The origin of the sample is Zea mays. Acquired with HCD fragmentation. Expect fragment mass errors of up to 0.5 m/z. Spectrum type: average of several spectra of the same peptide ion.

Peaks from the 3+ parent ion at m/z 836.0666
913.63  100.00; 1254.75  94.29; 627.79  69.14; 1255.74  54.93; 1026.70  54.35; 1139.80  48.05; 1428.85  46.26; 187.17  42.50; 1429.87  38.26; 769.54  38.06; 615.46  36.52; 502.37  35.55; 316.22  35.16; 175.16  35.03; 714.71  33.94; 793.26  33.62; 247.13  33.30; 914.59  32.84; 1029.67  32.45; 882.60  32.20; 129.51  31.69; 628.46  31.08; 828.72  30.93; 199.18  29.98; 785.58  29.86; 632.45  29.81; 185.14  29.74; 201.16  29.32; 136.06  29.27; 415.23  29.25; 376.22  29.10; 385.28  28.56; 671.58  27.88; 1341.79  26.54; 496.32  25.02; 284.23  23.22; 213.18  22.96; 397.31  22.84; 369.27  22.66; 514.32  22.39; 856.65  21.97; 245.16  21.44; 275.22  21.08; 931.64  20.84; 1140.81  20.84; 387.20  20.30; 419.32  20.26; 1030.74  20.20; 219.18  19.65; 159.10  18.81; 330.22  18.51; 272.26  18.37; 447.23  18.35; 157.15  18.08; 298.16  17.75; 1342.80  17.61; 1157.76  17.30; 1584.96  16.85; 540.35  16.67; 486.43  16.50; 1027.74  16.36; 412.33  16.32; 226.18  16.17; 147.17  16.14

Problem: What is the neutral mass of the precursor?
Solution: 2505.178 Da, which is the difference m/z − 1.00728 multiplied by 3.

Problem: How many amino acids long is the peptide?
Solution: 24 residues in total.

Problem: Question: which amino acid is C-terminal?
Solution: R = arginine.

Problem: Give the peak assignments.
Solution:
| m/z | ion |
|---|---|
| 175.16 | y1 |
| 419.32 | y3 |
| 632.45 | y5 |
| 769.54 | y6 |
| 385.28 | y6++ |
| 882.60 | y7 |
| 1029.67 | y8 |
| 1157.76 | y10 |
| 1254.75 | y11 |
| 1341.79 | y12 |
| 671.58 | y12++ |
| 1428.85 | y13 |
| 714.71 | y13++ |
| 1584.96 | y15 |
| 793.26 | y15++ |
| 828.72 | y16++ |
| 247.13 | b2 |
| 376.22 | b3 |
| 447.23 | b4 |
| 157.15 | y1-H2O |
| 615.46 | y5-NH3 |
| 219.18 | a2 |
| 1255.74 | y11 M+1 |
| 1342.80 | y12 M+1 |
| 1429.87 | y13 M+1 |

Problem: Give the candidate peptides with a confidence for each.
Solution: MDEAADAFAGVSSPGAFLHNVMIR (confident, 99%)

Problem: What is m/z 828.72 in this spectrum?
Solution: The signal at m/z 828.72 corresponds to y16++, namely the last 16 residues (AGVSSPGAFLHNVMIR), charge 2+.

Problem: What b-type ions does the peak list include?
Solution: b2, b3 and b4.